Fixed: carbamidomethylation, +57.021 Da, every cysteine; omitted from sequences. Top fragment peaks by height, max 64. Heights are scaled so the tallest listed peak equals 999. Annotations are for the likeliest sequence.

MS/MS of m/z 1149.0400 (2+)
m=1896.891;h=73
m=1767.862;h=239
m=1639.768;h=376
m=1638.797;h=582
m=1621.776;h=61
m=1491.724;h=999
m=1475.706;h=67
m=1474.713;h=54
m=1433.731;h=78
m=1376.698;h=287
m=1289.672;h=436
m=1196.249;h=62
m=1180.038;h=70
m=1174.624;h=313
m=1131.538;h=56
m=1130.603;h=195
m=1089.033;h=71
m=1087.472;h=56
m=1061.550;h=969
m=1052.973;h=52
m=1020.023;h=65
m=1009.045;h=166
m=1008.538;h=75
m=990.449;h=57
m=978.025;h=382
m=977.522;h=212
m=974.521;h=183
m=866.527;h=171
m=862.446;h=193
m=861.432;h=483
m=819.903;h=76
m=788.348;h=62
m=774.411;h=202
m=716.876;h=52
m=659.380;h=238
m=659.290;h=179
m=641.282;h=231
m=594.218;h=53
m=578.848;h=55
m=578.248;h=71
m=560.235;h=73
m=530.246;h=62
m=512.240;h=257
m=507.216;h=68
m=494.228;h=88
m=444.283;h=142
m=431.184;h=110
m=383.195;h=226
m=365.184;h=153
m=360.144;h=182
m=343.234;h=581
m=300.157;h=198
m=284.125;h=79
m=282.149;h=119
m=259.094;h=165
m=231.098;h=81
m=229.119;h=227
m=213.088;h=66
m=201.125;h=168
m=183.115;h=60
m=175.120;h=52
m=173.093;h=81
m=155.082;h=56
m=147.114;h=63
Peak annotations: 147.114 -> y1, 155.082 -> AT-H2O internal, 173.093 -> AT internal, 201.125 -> a2, 213.088 -> TE-H2O internal, 229.119 -> b2, 231.098 -> TE internal, 259.094 -> EE internal, 282.149 -> b3-H2O, 300.157 -> b3, 343.234 -> y3, 360.144 -> TEE internal, 383.195 -> b4-H2O, 444.283 -> y4, 512.240 -> b5-H2O, 530.246 -> b5, 641.282 -> b6-H2O, 659.290 -> b6, 659.380 -> y6, 774.411 -> y7, 788.348 -> b7-H2O, 819.903 -> y15++, 861.432 -> y8, 974.521 -> y9, 990.449 -> y18-H2O++, 1061.550 -> y10, 1174.624 -> y11, 1289.672 -> y12, 1376.698 -> y13, 1474.713 -> y14-NH3, 1475.706 -> y14-NH3 13C, 1491.724 -> y14, 1621.776 -> y15-NH3, 1638.797 -> y15, 1767.862 -> y16, 1896.891 -> y17
Best hit: EVATEEFN[Deamidated]SDISLSDNTTPVK 99%
Formula: C97H153N23O41
Precursor error: +2.6 ppm
Bonds covered: 17 of 20
Organism: Homo sapiens

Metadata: Sample source (organism): Homo sapiens. Enzyme: trypsin. Fragment ions were generated by HCD.